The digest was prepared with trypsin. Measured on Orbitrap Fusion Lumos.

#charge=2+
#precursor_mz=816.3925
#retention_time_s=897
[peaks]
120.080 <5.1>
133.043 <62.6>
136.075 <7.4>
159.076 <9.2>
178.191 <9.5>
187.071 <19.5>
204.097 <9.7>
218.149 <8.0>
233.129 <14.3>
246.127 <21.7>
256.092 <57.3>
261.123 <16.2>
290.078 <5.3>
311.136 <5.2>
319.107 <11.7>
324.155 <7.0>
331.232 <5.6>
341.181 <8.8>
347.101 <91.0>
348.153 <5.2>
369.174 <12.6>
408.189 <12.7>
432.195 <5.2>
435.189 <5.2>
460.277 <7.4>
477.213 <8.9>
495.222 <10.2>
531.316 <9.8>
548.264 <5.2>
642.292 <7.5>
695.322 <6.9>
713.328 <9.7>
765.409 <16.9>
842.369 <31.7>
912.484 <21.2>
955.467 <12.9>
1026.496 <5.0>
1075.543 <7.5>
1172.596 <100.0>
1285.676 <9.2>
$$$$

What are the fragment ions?
120.080 imm(F), 133.043 imm(C(cam)), 136.075 imm(Y), 159.076 a2, 187.071 b2, 218.149 y2, 233.129 PY-CO internal, 261.123 PY internal, 290.078 EC[Carbamidomethyl] internal, 311.136 YF internal, 319.107 a3, 331.232 y3, 347.101 b3, 348.153 FAE internal, 408.189 PYF internal, 435.189 SFAE internal, 460.277 y4, 495.222 PYFS internal, 531.316 y5, 642.292 PYFSF internal, 713.328 PYFSFA internal, 765.409 y7, 912.484 y8, 1075.543 y9, 1172.596 y10, 1285.676 y11

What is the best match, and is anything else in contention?
GEC[Carbamidomethyl]LPYFSFAEIAK (0.99)